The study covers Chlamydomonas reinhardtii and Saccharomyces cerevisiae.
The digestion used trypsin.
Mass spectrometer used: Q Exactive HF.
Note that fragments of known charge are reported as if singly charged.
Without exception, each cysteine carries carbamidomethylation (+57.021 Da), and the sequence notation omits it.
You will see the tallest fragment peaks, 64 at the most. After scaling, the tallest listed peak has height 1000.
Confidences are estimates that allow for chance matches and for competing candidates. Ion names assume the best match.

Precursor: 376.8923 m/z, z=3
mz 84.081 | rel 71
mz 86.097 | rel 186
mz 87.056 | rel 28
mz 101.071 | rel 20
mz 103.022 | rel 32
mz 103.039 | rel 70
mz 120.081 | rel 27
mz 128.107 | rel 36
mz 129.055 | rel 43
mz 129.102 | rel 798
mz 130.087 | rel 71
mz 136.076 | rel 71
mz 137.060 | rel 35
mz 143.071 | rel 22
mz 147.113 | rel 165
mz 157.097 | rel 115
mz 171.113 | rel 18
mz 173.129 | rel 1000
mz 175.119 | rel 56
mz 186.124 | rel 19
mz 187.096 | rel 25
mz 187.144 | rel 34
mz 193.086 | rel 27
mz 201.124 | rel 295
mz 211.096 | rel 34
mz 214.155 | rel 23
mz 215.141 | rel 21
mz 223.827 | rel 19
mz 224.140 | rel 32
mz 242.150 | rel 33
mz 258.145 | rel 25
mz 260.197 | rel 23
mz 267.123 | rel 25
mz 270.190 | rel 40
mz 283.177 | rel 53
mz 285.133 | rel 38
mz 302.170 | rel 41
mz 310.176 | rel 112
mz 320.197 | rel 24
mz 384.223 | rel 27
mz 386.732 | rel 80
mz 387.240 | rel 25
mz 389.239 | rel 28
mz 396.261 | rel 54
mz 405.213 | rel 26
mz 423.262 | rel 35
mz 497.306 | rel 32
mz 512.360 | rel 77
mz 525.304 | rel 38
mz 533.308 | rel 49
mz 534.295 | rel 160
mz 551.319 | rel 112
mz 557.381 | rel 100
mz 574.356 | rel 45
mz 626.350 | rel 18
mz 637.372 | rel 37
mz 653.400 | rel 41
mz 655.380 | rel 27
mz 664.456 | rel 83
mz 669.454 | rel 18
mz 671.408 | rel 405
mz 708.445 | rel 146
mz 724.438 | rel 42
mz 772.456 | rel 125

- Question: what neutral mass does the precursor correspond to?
  1127.655 Da, found by subtracting 1.00728 from the m/z and multiplying the difference by 3.

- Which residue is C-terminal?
  The residue is lysine (K).

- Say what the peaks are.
  84.081 (Imm-K-NH3), 86.097 (Imm-L/I), 129.102 (a2+), 130.087 (y1-NH3+), 147.113 (y1+), 157.097 (b2+), 258.145 (y2-H2O+), 283.177 (PGK internal), 302.170 (SIT internal), 384.223 (TPGK internal), 386.732 (y7++), 389.239 (y3+), 396.261 (PGKI internal), 525.304 (PGKIE internal), 574.356 (y5+), 653.400 (y6-H2O+), 671.408 (y6+), 772.456 (y7+)

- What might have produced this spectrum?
  GVSITPGKIEK
Assignment confidence: 99%

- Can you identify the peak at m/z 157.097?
  You are looking at b2+ at m/z 157.097, which corresponds to the first 2 residues (GV), charge 1+.

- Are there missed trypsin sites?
  The chain stayed uncut after K8, which makes 1.